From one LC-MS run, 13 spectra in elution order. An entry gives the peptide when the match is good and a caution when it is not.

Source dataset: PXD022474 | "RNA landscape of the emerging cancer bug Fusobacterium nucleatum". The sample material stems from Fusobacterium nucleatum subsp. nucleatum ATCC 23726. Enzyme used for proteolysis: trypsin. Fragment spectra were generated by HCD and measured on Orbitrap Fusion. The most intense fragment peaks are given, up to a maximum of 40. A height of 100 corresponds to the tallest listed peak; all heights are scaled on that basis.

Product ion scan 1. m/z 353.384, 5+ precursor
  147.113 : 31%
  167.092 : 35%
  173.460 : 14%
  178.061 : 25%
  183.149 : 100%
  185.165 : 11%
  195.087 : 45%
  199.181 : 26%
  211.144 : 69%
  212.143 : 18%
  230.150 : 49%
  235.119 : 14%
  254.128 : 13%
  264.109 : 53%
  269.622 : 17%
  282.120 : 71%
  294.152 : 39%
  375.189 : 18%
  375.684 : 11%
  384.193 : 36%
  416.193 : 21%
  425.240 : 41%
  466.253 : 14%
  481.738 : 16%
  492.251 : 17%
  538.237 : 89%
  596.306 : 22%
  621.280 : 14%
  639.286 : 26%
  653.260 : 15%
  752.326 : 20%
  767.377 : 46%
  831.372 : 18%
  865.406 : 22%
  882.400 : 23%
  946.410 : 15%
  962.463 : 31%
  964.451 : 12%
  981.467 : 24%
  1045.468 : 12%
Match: ILSGHPLVDHREDM(ox)K - 90%
PTMs: oxidation on M14 | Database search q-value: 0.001 | Protein match: UDP-3-O-acylglucosamine N-acyltransferase (lpxD, Q8R6D9) | Measured neutral mass: 1761.884 Da
What each peak is: y1 (147.113), a2 (199.181), y2-CH4SO (230.150), y2 (294.152), y6-CH4SO 2+ (384.193), y6 2+ (416.193), y6-CH4SO (767.377), y6 (831.372), y7 (946.410), y8 (1045.468)

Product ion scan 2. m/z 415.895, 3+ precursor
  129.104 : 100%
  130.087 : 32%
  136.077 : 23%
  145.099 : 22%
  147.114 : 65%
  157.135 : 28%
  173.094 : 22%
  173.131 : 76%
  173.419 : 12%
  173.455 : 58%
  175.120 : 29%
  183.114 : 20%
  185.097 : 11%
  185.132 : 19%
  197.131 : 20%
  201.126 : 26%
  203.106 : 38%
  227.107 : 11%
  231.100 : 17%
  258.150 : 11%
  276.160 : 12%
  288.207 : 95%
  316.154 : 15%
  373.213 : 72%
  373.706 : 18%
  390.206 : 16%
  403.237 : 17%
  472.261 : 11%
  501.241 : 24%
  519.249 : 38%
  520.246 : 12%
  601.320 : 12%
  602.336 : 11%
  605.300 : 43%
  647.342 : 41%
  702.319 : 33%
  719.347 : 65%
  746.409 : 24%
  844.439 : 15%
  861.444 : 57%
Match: IATVDVKENEK - 99%
PTMs: none | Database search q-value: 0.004 | Protein match: CbiG (HMPREF0397_0029, D5R9Z4) | Measured neutral mass: 1244.663 Da
What each peak is: y1-H2O (129.104), y1-NH3 (130.087), y1 (147.114), a2 (157.135), b2 (185.132), y2-H2O (258.150), y2 (276.160), internal TVD (316.154), y6 2+ (373.706), y3 (390.206), y4-H2O (501.241), y4 (519.249), y5 (647.342), y6 (746.409), y7 (861.444)

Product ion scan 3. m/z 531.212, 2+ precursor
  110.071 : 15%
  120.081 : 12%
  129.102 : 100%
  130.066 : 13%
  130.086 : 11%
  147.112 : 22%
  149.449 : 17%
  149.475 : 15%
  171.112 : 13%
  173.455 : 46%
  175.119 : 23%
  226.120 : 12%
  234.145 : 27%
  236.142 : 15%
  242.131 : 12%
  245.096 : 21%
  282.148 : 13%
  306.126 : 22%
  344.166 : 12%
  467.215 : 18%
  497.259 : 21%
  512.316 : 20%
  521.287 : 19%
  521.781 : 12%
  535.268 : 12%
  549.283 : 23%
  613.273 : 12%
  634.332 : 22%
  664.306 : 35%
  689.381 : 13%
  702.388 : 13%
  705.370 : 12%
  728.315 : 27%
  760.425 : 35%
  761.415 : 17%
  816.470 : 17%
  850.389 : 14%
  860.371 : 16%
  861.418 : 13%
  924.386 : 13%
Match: M(ox)WDQM(ox)YR - 50%
Measured neutral mass: 1060.409 Da
What each peak is: y1 (175.119), a2 (306.126), y4 (613.273), y5-CH4SO (664.306), y5 (728.315), y6-CH4SO (850.389)

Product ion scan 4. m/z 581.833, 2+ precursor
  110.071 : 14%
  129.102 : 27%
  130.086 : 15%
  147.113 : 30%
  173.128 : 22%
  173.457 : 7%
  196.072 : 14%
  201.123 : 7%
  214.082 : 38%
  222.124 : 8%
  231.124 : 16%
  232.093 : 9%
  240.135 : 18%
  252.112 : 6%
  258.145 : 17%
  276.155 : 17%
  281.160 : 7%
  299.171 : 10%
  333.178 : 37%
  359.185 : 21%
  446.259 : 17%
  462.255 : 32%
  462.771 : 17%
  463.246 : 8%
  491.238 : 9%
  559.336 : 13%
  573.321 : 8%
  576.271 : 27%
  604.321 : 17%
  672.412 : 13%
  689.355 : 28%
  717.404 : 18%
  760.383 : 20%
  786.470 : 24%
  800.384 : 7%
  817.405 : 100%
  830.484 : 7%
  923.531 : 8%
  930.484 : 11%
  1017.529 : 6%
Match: (pyro)-QKHNLLIGEK - 99%
PTMs: cyclisation to pyroglutamate on the N-terminus | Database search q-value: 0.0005 | Protein match: Cell shape-determining protein MreB (ppx, D5RDX3) | Measured neutral mass: 1161.651 Da
What each peak is: immonium H (110.071), y1-H2O (129.102), y1-NH3 (130.086), y1 (147.113), b2-H2O (222.124), b2 (240.135), y2-H2O (258.145), y2 (276.155), y3 (333.178), b3-H2O (359.185), y4 (446.259), b4 (491.238), precursor-NH3 2+ (573.321), b5 (604.321), b6 (717.404), y7 (786.470), b7 (830.484), y8 (923.531)
Looks chimeric with: GSSLGALNGEEK (2+), giving b3 (232.093), y7 (760.383), y8 (817.405), y9 (930.484)

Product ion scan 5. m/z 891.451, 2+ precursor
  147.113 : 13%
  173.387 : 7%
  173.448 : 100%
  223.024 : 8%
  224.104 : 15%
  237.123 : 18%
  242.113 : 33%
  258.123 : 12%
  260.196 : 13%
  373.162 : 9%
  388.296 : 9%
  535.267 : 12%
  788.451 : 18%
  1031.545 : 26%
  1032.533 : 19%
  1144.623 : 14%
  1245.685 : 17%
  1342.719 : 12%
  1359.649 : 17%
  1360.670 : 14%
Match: ASTYNTLNEGDEVKIK - 90%
PTMs: none | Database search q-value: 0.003 | Protein match: ABC transporter, ATP-binding protein (HMPREF0397_0119, D5RA84) | Measured neutral mass: 1780.887 Da
What each peak is: y1 (147.113), b3-H2O (242.113), y2 (260.196), y3 (388.296), y7 (788.451), y9 (1031.545), y10 (1144.623), y11 (1245.685)

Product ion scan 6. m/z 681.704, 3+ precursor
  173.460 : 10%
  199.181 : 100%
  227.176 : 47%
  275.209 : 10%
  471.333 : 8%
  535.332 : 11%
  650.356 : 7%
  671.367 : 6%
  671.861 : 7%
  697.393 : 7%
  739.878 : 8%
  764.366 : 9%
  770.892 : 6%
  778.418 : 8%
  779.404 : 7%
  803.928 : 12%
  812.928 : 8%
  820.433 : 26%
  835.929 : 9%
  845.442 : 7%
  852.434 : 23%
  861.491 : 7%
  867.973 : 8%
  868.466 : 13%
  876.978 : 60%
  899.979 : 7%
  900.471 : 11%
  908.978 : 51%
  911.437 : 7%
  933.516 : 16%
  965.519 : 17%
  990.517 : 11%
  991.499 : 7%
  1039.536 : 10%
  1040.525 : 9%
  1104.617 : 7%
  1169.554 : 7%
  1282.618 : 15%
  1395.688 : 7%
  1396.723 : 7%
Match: none found
Measured neutral mass: 2042.090 Da

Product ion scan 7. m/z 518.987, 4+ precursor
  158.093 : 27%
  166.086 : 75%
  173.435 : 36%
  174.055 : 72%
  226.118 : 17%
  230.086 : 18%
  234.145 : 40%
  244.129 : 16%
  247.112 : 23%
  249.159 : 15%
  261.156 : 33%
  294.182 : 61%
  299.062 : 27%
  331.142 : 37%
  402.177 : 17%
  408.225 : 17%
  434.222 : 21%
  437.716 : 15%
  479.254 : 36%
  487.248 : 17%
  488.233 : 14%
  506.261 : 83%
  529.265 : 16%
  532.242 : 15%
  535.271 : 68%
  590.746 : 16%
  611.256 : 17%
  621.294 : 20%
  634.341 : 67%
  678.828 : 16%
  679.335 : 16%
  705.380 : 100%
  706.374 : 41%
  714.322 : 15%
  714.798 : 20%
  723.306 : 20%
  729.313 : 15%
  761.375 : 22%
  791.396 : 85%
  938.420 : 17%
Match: unassigned
Measured neutral mass: 2071.919 Da

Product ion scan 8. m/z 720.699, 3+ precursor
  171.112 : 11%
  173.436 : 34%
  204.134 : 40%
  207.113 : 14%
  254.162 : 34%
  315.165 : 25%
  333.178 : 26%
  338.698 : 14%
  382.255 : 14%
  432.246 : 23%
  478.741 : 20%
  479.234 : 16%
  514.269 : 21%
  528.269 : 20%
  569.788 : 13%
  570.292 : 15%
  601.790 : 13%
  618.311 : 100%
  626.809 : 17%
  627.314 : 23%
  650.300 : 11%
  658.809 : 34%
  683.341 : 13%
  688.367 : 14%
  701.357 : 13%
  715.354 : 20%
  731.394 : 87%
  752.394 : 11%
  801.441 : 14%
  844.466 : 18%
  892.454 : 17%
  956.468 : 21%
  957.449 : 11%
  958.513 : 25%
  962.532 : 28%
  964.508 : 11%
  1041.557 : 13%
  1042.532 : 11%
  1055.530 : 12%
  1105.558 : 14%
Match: RPKPNM(ox)SEVM(ox)NLIGEVEGK - 99%
PTMs: oxidation on M6 and oxidation on M10 | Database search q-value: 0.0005 | Protein match: Ribose-phosphate pyrophosphokinase (prs, Q8RHM2) | Measured neutral mass: 2159.075 Da
What each peak is: internal IG (171.112), y2 (204.134), b2 (254.162), y3-H2O (315.165), y3 (333.178), b3 (382.255), y4 (432.246), b8 2+ (478.741), b9 2+ (528.269), b10 2+ (601.790), y6 (618.311), b11-NH3 2+ (650.300), b11 2+ (658.809), b12 2+ (715.354), y7 (731.394), y8 (844.466), b8 (956.468), y9 (958.513), y10-CH4SO (1041.557), b9 (1055.530), y10 (1105.558)

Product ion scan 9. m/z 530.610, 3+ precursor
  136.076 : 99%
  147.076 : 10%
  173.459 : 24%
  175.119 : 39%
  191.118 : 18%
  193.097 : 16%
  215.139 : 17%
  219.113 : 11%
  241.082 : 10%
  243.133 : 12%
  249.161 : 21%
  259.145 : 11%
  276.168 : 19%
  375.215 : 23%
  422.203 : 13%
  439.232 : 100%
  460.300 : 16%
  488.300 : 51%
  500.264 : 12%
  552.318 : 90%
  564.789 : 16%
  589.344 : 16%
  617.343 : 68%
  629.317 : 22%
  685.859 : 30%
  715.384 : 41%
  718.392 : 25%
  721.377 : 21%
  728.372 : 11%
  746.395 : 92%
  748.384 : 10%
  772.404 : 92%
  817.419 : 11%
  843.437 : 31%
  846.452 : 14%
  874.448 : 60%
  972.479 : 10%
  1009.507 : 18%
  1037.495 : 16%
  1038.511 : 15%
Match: no peptide assigned
Measured neutral mass: 1588.808 Da
Seems to contain ions of: RFALEEAGYIYTR (3+), giving y1 (175.119), y2 (276.168), b3 (375.215), y3 (439.232), b4 (488.300), y4 (552.318), b5 (617.343), y6 (772.404), b7 (817.419), y7 (843.437), y8 (972.479)

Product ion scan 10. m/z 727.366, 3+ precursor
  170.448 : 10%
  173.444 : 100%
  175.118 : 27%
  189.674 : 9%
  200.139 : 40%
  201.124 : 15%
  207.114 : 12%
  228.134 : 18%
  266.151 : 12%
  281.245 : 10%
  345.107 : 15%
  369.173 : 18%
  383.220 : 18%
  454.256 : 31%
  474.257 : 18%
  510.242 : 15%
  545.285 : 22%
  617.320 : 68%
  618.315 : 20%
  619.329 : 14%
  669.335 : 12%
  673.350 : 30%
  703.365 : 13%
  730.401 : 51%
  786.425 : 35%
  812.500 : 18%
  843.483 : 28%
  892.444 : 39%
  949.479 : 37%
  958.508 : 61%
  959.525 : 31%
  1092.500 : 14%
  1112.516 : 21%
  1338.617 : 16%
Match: NLDKVYNM(ox)EVDIIYAAHR - 90%
PTMs: oxidation on M8 | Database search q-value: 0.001 | Protein match: Metallo-beta-lactamase domain protein (HMPREF0397_1738, D5REV3) | Measured neutral mass: 2179.076 Da
What each peak is: y1 (175.118), a2 (200.139), b2 (228.134), y3 (383.220), y4 (454.256), y5 (617.320), y6 (730.401), y7 (843.483), y8 (958.508)

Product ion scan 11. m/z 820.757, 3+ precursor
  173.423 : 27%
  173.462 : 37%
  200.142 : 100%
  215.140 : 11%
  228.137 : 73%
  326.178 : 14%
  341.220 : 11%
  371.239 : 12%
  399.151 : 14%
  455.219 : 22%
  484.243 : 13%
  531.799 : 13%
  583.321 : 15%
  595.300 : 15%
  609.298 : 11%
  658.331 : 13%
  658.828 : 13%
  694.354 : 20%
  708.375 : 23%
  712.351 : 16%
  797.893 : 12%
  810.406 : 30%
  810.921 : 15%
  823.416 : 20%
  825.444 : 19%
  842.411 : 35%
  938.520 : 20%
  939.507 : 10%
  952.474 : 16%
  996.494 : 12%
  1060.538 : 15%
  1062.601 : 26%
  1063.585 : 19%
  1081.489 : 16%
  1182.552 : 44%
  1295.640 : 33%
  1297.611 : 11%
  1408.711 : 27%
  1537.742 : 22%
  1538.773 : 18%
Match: NILPIDEKEILTEEDIEQYR - 90%
PTMs: none | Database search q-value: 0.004 | Protein match: Heme chaperone HemW (HMPREF0397_0205, D5RAH0) | Measured neutral mass: 2459.249 Da
What each peak is: a2 (200.142), b2 (228.137), b3 (341.220), internal PIDE (455.219), b10 2+ (583.321), y4 (595.300), y5 (708.375), b14-NH3 2+ (810.921), y6 (823.416), y17 2+ (1060.538), y8 (1081.489), y9 (1182.552), y10 (1295.640), y11 (1408.711), y12 (1537.742)

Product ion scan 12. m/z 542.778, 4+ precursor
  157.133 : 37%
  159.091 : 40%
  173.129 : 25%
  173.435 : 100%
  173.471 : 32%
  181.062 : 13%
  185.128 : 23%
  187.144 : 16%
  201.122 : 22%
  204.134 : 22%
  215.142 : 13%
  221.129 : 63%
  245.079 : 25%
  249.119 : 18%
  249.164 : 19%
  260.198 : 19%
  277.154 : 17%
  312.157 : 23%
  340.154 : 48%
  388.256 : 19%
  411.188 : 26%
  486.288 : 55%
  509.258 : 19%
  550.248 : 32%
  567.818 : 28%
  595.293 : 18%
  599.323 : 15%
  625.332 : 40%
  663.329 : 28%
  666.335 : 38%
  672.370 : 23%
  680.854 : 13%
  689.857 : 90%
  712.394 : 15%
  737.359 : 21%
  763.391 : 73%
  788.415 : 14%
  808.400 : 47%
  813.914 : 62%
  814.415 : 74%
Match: EDLALTFEDFAKREDLAGK - 99%
PTMs: none | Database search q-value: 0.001 | Protein match: ABC transporter, solute-binding protein (HMPREF0397_0121, D5RA86) | Measured neutral mass: 2167.083 Da
What each peak is: y2 (204.134), b2 (245.079), b3-H2O (340.154), y4 (388.256), b4-H2O (411.188), y13 3+ (509.258), y10 2+ (567.818), y11 2+ (625.332), y12-H2O 2+ (680.854), y12 2+ (689.857), y13 2+ (763.391), y7 (788.415), y14 2+ (813.914), y14 2+ iso1 (814.415)

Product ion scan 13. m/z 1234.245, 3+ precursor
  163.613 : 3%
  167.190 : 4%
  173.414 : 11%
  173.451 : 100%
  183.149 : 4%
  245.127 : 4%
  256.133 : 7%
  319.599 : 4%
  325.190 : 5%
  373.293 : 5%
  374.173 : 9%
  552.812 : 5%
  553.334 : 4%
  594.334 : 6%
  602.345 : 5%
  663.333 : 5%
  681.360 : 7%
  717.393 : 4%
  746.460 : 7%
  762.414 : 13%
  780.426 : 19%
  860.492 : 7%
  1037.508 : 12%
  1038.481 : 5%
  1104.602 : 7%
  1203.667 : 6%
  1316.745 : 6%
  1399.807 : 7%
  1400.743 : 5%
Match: no reliable match
Measured neutral mass: 3699.713 Da
Seems to contain ions of: TLEIHSVPINVLTPIPGTPFENNEEVNPFEILK (3+), giving b6 (681.360), b7 (780.426), y7 (860.492), b10 (1104.602), b11 (1203.667)